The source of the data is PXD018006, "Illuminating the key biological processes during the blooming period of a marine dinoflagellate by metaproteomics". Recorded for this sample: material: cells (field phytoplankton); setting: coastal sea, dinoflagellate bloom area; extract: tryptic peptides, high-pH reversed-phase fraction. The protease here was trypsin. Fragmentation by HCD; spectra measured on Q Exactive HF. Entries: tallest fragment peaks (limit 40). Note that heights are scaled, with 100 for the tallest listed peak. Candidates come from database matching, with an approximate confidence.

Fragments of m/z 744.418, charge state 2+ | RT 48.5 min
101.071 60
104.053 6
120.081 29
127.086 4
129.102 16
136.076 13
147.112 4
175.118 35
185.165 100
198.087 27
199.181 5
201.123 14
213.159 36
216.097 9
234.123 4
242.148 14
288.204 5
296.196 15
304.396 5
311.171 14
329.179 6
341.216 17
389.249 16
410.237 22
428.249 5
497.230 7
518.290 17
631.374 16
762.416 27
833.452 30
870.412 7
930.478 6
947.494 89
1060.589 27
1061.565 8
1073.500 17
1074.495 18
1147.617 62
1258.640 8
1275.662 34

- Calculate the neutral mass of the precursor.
  In daltons, 1486.821, from (m/z − 1.00728) × 2.

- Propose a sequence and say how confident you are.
  #1 VIQSINAMIETLR (0.99)

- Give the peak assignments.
  Imm-Q 101.071, Imm-M 104.053, y1 175.118, a2 185.165, internal QS-H2O 198.087, internal SI 201.123, b2 213.159, internal QS 216.097, internal IQ 242.148, y2 288.204, internal IQS-H2O 311.171, internal IQS 329.179, b3 341.216, y3 389.249, b4-H2O 410.237, b4 428.249, y4 518.290, y5 631.374, y6 762.416, y7 833.452, y8-NH3 930.478, y8 947.494, y9 1060.589, y10 1147.617, y11-NH3 1258.640, y11 1275.662

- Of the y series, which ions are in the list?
  y1, y2, y3, y4, y5, y6, y7, y8, y9, y10 and y11.

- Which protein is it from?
  Uncharacterized protein (PCOR1329_LOCUS13797, A0ABN9QPM5, Prorocentrum cordatum), residues 417 to 429.

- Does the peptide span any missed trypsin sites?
  No.

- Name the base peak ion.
  The peak at m/z 185.165 is assigned to a2, which represents the first 2 residues (VI), charge 1+, minus CO.